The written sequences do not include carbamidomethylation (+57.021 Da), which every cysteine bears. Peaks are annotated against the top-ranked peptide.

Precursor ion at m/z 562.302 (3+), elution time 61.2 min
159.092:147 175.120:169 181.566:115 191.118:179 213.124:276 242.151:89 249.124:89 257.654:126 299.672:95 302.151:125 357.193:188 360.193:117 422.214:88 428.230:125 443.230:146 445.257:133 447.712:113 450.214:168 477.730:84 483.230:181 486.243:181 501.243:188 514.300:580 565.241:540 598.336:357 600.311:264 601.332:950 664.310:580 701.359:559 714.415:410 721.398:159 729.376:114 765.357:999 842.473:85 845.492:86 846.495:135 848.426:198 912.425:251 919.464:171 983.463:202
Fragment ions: y1 175.120 | y4 514.300 | y4²⁺ 257.654 | y5 601.332 | y6 714.415 | y7 842.473 | b2 357.193 | b3 428.230 | b4 598.336 | b4²⁺ 299.672 | b5 729.376 | b6²⁺ 422.214 | b7²⁺ 486.243 | b7-NH3²⁺ 477.730 | imm W 159.092
Hits:
1. WK(ac)AK(ac)MNQLSPLER (prob. 55%)
2. (ac)-WKAK(ac)MNQLSPLER (prob. 20%)
The site of the modification is ambiguous.

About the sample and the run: Sample origin: Saccharomyces cerevisiae. Experimental condition: material: cells; medium: medium lacking leucine and uracil. The sample was digested using trypsin. Tandem mass spectra were obtained on Orbitrap Eclipse by means of HCD fragmentation.